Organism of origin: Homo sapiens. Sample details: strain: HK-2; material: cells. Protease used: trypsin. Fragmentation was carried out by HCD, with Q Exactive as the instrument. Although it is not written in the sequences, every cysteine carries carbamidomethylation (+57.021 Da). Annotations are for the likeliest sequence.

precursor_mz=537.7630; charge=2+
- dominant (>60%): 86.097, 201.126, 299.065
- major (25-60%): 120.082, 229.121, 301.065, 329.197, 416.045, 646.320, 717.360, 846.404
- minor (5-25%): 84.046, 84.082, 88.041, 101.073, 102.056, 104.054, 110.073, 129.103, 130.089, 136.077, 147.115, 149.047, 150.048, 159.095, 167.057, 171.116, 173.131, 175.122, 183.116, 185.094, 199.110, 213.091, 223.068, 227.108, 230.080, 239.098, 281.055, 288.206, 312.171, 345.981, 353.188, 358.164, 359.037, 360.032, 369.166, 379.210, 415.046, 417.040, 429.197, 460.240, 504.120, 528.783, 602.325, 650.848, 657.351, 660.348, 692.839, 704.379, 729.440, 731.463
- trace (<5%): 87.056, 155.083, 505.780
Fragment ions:
y1	175.122
y3	329.197
y4	460.240
y5	646.320
y6	717.360
y7	846.404
b2	229.121
b3	358.164
b4	429.197
y3-NH3	312.171
a1	88.041
a2	201.126
int. PG	155.083
Imm-E-H2O	84.046
Imm-L/I	86.097
Imm-E	102.056
Imm-M	104.054
Imm-W	159.095
What it could be:
1) DIEAWMPGR (99%)
Modifications: none; Monoisotopic mass: 1073.4964 Da; Bonds covered: 6 of 8; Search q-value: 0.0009; Protein match: Serine--tRNA ligase, mitochondrial (SARS2, Q9NP81); Residues: 405-413; Organism: Homo sapiens; Measured neutral mass: 1073.511 Da; Specificity: one end was not made by the enzyme